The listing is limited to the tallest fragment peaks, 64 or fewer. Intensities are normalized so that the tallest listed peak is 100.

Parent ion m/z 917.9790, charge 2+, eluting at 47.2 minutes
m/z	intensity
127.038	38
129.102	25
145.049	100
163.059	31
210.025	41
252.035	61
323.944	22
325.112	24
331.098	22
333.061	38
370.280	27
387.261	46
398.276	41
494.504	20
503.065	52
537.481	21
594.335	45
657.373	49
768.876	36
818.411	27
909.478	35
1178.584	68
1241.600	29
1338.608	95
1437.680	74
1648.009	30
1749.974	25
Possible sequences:
1. KAVVVC(+57.02)PKDEDYKQR: high
Mods: carbamidomethylation on C6
Elemental formula: C79H131N23O25S
Calculated mass: 1833.9407 Da
Error: +1.5 ppm
Residues the ladder does not order: K1-A2, P7-D11, Y12-R15
Labelled peaks:
1338.608 y10
1437.680 y11
1178.584 y9
657.373 b6
594.335 y4
398.276 b4
768.876 y12^2
370.280 a4
818.411 y13^2

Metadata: The study covers Homo sapiens and Mus musculus. Enzyme: trypsin. Mass spectrometer used: Q Exactive.